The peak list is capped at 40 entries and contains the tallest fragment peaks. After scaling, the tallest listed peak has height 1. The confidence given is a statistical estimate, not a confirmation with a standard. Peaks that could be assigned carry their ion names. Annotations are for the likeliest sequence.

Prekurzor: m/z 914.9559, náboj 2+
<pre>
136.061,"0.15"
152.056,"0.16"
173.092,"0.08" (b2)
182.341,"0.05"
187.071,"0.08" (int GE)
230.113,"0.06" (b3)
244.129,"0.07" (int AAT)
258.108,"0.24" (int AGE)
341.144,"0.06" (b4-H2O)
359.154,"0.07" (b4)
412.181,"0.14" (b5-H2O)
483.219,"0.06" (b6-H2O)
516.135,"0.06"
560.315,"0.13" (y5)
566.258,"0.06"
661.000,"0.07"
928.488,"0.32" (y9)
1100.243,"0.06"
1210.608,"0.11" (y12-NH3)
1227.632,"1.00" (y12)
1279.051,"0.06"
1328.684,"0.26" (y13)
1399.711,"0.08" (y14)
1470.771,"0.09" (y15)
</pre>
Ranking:
* TAGEAATPTTPAAETGLNR (90%)
Formula: C75H125N23O30 | Matched intensity: 81% | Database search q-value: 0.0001 | Source protein: PH domain protein (AFUA_6G07910, Q4WN20) | Location: 490-508 | Order not fixed by the main ion series: T1-A2, P8-T10, P11-E14, T15-R19

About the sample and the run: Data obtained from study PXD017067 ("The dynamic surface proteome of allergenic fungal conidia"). Experimental condition: strain: CEA10; material: resting conidia. Enzyme used for proteolysis: trypsin. The instrument was Q Exactive.